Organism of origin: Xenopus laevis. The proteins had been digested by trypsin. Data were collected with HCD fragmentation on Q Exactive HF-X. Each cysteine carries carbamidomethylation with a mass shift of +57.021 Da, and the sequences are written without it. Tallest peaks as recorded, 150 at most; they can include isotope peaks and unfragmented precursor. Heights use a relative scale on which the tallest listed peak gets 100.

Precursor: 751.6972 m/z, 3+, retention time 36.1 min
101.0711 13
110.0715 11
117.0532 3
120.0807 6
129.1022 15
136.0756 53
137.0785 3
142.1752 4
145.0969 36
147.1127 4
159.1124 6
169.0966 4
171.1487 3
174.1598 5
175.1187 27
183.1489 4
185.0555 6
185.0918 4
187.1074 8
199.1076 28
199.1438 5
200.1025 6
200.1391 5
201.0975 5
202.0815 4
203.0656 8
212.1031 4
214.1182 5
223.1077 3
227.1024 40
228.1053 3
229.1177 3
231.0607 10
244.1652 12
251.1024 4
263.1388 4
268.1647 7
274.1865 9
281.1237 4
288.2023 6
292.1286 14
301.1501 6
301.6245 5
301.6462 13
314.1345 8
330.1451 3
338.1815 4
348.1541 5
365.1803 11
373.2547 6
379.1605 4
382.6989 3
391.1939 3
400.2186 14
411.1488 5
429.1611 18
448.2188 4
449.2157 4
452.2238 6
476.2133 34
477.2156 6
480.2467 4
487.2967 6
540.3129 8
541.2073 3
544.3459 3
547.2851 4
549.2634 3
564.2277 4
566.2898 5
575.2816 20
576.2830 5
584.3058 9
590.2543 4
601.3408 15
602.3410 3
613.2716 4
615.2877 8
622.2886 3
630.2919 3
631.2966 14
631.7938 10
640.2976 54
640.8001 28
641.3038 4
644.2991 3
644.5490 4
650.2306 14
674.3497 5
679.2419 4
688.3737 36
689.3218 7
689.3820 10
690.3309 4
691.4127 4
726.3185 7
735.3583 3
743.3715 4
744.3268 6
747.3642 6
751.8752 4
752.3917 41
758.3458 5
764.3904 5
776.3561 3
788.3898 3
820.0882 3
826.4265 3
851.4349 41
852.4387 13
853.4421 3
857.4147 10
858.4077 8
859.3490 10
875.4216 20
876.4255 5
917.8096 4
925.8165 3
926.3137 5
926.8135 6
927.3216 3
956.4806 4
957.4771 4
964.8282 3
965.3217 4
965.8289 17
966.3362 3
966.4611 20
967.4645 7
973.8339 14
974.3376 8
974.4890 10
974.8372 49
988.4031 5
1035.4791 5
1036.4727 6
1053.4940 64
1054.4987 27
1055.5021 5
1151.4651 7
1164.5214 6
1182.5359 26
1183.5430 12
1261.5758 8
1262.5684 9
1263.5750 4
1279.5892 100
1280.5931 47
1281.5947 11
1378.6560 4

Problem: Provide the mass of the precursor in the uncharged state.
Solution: Neutral mass = 3 × (m/z − 1.00728) = 2252.070 Da.

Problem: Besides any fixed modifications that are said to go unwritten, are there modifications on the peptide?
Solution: No modifications to list.

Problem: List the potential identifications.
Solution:
1) VSVNPSYQVPESDYSNNVVR | 99%

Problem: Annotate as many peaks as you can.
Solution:
imm(Q)	101.0711
imm(Y)	136.0756
imm(Y) 13C	137.0785
a2	159.1124
b2-H2O	169.0966
int VV-CO	171.1487
y1	175.1187
int SD-H2O	185.0555
int PS	185.0918
b2	187.1074
int PE-CO	199.1076
int VV	199.1438
int SN	202.0815
int SD	203.0656
int NP	212.1031
int VN	214.1182
int SY-CO	223.1077
int PE	227.1024
int PE 13C	228.1053
int SY	251.1024
b3-H2O	268.1647
y2	274.1865
int YQ	292.1286
int SVN	301.1501
int PES	314.1345
int PSY-H2O	330.1451
int PSY	348.1541
y3	373.2547
int SYQ	379.1605
int YQV	391.1939
b4	400.2186
int PESD	429.1611
int PSYQ	476.2133
int PSYQ 13C	477.2156
b5-NH3	480.2467
y4	487.2967
b6-H2O	566.2898
int PSYQV	575.2816
int PSYQV 13C	576.2830
b6	584.3058
y5	601.3408
y5 13C	602.3410
y11-H2O(2+)	631.2966
y11-H2O(2+) 13C	631.7938
y11(2+)	640.2976
y11(2+) 13C	640.8001
y11(2+) 13C2	641.3038
y6	688.3737
y6 13C	689.3820
b7	747.3642
y7	851.4349
y7 13C	852.4387
y7 13C2	853.4421
b8-H2O	857.4147
b8	875.4216
b8 13C	876.4255
b9-H2O	956.4806
b9-H2O 13C	957.4771
y8	966.4611
y8 13C	967.4645
b9	974.4890
y9-H2O	1035.4791
y9-NH3	1036.4727
y9	1053.4940
y9 13C	1054.4987
y9 13C2	1055.5021
y10-H2O	1164.5214
y10	1182.5359
y10 13C	1183.5430
y11-H2O	1261.5758
y11-NH3	1262.5684
y11-NH3 13C	1263.5750
y11	1279.5892
y11 13C	1280.5931
y11 13C2	1281.5947
y12	1378.6560

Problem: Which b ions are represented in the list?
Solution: b2, b4, b6, b7, b8 and b9.

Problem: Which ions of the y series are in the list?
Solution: y1, y2, y3, y4, y5, y6, y7, y8, y9, y10, y11 and y12.